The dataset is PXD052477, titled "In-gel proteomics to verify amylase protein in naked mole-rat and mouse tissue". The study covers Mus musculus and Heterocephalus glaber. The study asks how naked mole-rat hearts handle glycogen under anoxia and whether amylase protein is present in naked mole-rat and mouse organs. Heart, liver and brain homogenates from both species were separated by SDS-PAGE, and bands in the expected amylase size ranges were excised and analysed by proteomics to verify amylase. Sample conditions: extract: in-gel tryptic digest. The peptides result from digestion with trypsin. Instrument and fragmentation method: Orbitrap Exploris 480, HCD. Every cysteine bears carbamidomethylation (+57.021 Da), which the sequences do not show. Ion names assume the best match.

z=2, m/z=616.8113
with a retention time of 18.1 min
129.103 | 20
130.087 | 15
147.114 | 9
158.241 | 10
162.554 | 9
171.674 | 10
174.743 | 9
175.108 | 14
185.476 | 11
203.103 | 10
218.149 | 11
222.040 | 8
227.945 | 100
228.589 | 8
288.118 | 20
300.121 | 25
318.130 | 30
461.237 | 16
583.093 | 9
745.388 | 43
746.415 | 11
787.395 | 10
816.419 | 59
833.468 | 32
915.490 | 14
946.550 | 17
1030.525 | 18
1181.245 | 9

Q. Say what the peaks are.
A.
816.419 y8
745.388 y7
318.130 b3
300.121 b3-H2O
129.103 y1-H2O
1030.525 y10
461.237 y4
130.087 y1-NH3
175.108 a2
915.490 y9
218.149 y2
203.103 b2
147.114 y1

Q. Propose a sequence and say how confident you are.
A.
1. TTDVAGVQNEAK [0.99]

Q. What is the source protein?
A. Coronin (GW7_02143, G5AWZ4, Heterocephalus glaber), residues 443 to 454; it is shared, with other genes numbering 1.

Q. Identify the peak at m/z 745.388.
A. m/z 745.388 corresponds to y7, i.e. the last 7 residues (GVQNEAK), charge 1+.